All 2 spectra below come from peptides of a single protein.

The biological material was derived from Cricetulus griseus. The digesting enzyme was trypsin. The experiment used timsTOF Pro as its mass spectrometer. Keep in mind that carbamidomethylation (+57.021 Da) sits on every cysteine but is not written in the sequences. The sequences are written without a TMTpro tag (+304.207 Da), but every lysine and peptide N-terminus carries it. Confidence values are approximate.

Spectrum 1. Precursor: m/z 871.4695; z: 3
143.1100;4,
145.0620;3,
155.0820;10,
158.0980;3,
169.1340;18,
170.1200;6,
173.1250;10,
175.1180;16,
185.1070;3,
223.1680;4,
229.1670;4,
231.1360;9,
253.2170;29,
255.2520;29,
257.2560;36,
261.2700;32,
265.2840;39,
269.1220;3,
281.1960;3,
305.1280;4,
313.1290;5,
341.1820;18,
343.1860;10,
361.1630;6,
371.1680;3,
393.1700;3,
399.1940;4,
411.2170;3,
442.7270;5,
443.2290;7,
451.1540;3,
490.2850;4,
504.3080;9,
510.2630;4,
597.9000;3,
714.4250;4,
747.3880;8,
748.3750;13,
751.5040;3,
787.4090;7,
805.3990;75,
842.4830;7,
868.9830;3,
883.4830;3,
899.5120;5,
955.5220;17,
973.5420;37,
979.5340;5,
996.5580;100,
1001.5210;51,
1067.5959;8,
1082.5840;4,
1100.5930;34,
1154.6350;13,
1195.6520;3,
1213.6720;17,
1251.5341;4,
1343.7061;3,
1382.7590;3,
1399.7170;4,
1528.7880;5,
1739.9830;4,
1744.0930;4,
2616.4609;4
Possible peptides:
1) AQEDGPVVIGSTSAPGQGGILAQR [99%]
Peaks accounted for: 145.06 = internal GS; 155.08 = internal GP; 175.12 = y1; 504.31 = b2; 510.26 = internal PGQGGI; 714.43 = y7; 748.38 = b4; 805.40 = b5; 842.48 = y8; 899.51 = y9; 979.53 = y10-NH3; 996.56 = y10; 1001.52 = b7; 1067.60 = y11; 1082.58 = b8-H2O; 1100.59 = b8; 1154.64 = y12; 1195.65 = b9-H2O; 1213.67 = b9; 1399.72 = y15; 1528.79 = b13-NH3

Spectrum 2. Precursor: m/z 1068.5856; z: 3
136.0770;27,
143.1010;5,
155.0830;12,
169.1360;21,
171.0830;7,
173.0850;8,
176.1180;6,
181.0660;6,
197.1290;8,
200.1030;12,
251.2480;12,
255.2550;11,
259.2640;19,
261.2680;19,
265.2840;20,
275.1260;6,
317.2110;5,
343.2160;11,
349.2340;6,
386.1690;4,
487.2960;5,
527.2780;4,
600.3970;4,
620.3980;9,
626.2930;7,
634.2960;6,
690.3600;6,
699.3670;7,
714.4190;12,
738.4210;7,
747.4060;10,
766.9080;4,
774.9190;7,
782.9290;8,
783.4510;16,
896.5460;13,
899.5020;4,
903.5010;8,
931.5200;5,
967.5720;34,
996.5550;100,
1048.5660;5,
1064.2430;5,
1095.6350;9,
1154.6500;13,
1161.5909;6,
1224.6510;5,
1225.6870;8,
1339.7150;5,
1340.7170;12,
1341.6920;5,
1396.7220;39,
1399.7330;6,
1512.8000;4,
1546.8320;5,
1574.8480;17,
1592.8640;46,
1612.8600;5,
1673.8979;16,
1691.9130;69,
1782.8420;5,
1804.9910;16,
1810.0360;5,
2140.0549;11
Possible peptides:
1) TITYLAQEDGPVVIGSTSAPGQGGILAQR [90%]
Peaks accounted for: 136.08 = immonium Y; 197.13 = internal PV; 200.10 = internal AQ; 487.30 = y4; 620.40 = b3; 714.42 = y7; 783.45 = b4; 896.55 = b5; 899.50 = y9; 967.57 = b6; 996.56 = y10; 1095.64 = b7; 1154.65 = y12; 1339.72 = b9; 1396.72 = b10; 1399.73 = y15; 1512.80 = y16; 1574.85 = b12-H2O; 1592.86 = b12; 1673.90 = b13-H2O; 1691.91 = b13; 1804.99 = b14

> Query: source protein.
Translocon-associated protein subunit beta (Ssr2, G3HGA2).

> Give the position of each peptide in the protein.
TITYLAQEDGPVVIGSTSAPGQGGILAQR (109-137), AQEDGPVVIGSTSAPGQGGILAQR (114-137).

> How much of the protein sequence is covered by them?
That is 29 of 183 residues, so 16%.